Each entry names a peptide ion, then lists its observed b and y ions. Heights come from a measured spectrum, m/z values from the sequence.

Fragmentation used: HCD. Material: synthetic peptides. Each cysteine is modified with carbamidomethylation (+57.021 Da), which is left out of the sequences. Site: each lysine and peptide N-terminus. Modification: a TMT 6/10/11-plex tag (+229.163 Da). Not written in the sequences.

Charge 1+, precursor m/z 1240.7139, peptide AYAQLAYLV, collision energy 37
(663.366,999) (b4)
(535.308,559) (b3)
(464.271,529) (b2)
(301.207,460) (b1)
(776.450,440) (b5)
(847.488,340) (b6)
(1010.551,60) (b7)
(231.170,10) (y2)
(1123.635,10) (b8)

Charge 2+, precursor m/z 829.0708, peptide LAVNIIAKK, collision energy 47
(343.254,999) (b1)
(414.291,959) (b2)
(627.403,719) (b4)
(513.360,380) (b3)
(376.276,330) (y1)
(740.487,190) (b5)
(804.571,140) (y3)
(733.534,110) (y2)
(853.571,80) (b6)
(917.655,80) (y4)
(924.608,40) (b7)
(1144.782,30) (y6)
(1030.739,20) (y5)
(1243.850,10) (y7)
(1314.887,10) (y8)

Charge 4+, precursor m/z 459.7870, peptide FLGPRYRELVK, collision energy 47
(377.239,999) (b1)
(376.276,749) (y1)
(475.344,280) (y2)
(547.344,270) (b3)
(490.323,220) (b2)
(400.753,110) (b5²⁺)
(518.821,60) (y6²⁺)
(373.892,50) (b7³⁺)
(717.471,40) (y4)
(482.284,30) (b6²⁺)
(416.907,20) (b8³⁺)
(437.290,20) (y5²⁺)
(487.303,20) (y10³⁺)
(449.608,10) (y9³⁺)
(624.856,10) (b8²⁺)
(963.561,10) (b6)

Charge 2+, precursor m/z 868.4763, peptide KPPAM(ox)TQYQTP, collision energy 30
(760.421,999) (b9²⁺)
(810.945,889) (b10²⁺)
(587.428,729) (b1)
(696.391,509) (b8²⁺)
(614.860,400) (b7²⁺)
(217.118,140) (y2)
(1149.525,110) (y10)
(116.071,60) (y1)
(1228.712,60) (b7)
(550.831,50) (b6²⁺)
(852.571,40) (b4)
(1391.776,40) (b8)
(345.177,30) (y3)
(500.307,30) (b5²⁺)
(684.481,20) (b2)
(999.606,20) (b5)
(1100.654,20) (b6)
(1519.834,20) (b9)

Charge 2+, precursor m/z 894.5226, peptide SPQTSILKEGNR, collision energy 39
(317.202,999) (b1)
(175.119,460) (y1)
(346.183,460) (y3)
(1471.843,440) (y11)
(730.393,260) (b5)
(542.314,190) (b3)
(1145.684,170) (y8)
(736.425,160) (y11²⁺)
(1246.732,150) (y9)
(475.226,130) (y4)
(843.477,130) (b6)
(643.361,120) (b4)
(832.484,120) (y5)
(945.568,110) (y6)
(956.561,110) (b7)
(1058.652,90) (y7)
(1374.790,70) (y10)
(657.413,60) (b8²⁺)

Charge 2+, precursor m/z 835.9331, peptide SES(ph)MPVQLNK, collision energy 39
(376.276,999) (y1)
(490.319,889) (y2)
(446.245,869) (b2)
(927.582,769) (y6)
(317.202,739) (b1)
(603.403,569) (y3)
(731.461,490) (y4)
(1058.623,100) (y7)
(830.530,90) (y5)

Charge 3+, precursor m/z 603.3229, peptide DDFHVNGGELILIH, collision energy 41
(156.077,999) (y1)
(600.778,649) (b9²⁺)
(460.224,519) (b2)
(607.292,509) (b3)
(372.679,330) (b4²⁺)
(536.256,200) (b8²⁺)
(744.351,180) (b4)
(479.235,140) (b6²⁺)
(657.320,130) (b10²⁺)
(269.161,100) (y2)
(507.746,100) (b7²⁺)
(422.214,70) (b5²⁺)
(843.420,70) (b5)
(345.197,50) (b1)
(382.245,40) (y3)
(1200.548,20) (b9)
(495.329,10) (y4)
(608.413,10) (y5)

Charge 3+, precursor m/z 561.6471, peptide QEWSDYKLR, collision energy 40
(404.766,999) (y4²⁺)
(175.119,769) (y1)
(487.271,569) (b2)
(875.410,569) (b5)
(358.229,340) (b1)
(698.369,240) (b7²⁺)
(754.911,190) (b8²⁺)
(598.835,160) (y7²⁺)
(673.351,130) (b3)
(663.356,120) (y8²⁺)
(808.524,110) (y4)
(1010.583,110) (y6)
(1038.473,90) (b6)
(1196.662,90) (y7)
(760.383,80) (b4)
(1325.705,80) (y8)
(288.203,70) (y2)
(462.279,50) (y5²⁺)
(505.795,50) (y6²⁺)
(923.551,40) (y5)
(323.234,20) (y3²⁺)
(645.461,20) (y3)

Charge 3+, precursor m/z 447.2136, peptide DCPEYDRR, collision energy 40
(175.119,999) (y1)
(505.228,969) (b2)
(166.114,869) (y2²⁺)
(345.197,679) (b1)
(498.222,230) (y7²⁺)
(305.159,220) (y4²⁺)
(331.220,180) (y2)
(418.206,140) (y6²⁺)
(731.323,140) (b4)
(1009.413,80) (b6)
(602.281,50) (b3)
(583.261,40) (b7²⁺)
(446.247,30) (y3)
(609.310,30) (y4)
(223.627,20) (y3²⁺)
(369.680,20) (y5²⁺)

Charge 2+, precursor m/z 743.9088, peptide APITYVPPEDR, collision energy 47
(175.119,999) (y1)
(301.207,679) (b1)
(290.146,320) (y2)
(612.392,250) (b4)
(613.294,250) (y5)
(511.344,180) (b3)
(398.260,150) (b2)
(516.241,80) (y4)
(775.455,70) (b5)
(712.362,40) (y6)
(874.524,20) (b6)
(875.426,20) (y7)
(976.473,20) (y8)
(1186.610,20) (y10)

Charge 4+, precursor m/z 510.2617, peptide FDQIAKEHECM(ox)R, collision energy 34
(620.324,999) (b3)
(492.266,662) (b2)
(645.877,622) (b7²⁺)
(581.355,398) (b6²⁺)
(653.316,326) (y8²⁺)
(617.797,224) (y7²⁺)
(476.606,214) (b8³⁺)
(611.228,204) (y4)
(519.621,173) (b9³⁺)
(733.408,143) (b4)
(374.647,133) (y5²⁺)
(482.185,122) (y3)
(175.119,82) (y1)
(377.239,82) (b1)
(748.286,71) (y5)
(435.880,51) (y8³⁺)
(572.964,51) (b10³⁺)
(621.976,51) (b11³⁺)
(516.260,41) (y10³⁺)
(709.858,41) (y9²⁺)
(714.406,41) (b8²⁺)
(412.201,31) (y7³⁺)
(439.168,20) (y6²⁺)
(473.574,20) (y9³⁺)
(804.445,20) (b5)
(831.401,20) (y11²⁺)
(877.329,20) (y6)
(322.154,10) (y2)
(554.603,10) (y11³⁺)